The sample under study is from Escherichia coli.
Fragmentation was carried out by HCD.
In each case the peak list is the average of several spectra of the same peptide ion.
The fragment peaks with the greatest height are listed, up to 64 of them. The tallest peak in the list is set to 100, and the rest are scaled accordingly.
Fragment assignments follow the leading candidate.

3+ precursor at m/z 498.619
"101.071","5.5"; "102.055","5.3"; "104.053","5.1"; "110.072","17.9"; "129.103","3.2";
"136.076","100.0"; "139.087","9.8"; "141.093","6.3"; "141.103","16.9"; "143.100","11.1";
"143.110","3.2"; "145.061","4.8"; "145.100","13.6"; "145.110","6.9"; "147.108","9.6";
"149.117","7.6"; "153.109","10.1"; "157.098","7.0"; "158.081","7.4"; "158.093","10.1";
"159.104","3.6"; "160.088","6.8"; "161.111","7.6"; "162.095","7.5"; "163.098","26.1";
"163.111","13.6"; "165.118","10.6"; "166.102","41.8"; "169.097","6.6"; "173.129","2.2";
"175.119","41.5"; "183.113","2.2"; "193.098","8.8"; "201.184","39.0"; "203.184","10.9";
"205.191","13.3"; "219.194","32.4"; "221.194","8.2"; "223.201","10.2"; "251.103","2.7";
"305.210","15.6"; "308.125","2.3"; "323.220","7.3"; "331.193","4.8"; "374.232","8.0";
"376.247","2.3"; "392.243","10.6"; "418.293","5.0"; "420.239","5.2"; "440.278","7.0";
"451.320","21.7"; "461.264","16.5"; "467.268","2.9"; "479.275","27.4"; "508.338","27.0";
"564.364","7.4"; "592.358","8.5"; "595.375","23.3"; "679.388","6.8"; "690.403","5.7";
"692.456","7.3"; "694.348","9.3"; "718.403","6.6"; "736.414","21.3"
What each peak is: Imm-Y 136.076, intact tag 305.210, int. SGY 308.125, b1 392.243, y1 451.320, b2-H2O 461.264, b2 479.275, y2 508.338, a3 564.364, b3 592.358, y3 595.375, b4 679.388, b5-H2O 718.403, b5 736.414
Putative peptide: [+304.2054]-SSISGYSGK[+304.2054], secure, 99%
Modified residues: an iTRAQ 8-plex tag on the N-terminus and an iTRAQ 8-plex tag on K9; Elemental formula: C51[13C]14H108N16[15N]2O21; Calculated monoisotopic mass: 1492.8347 Da; Order taken from the database: none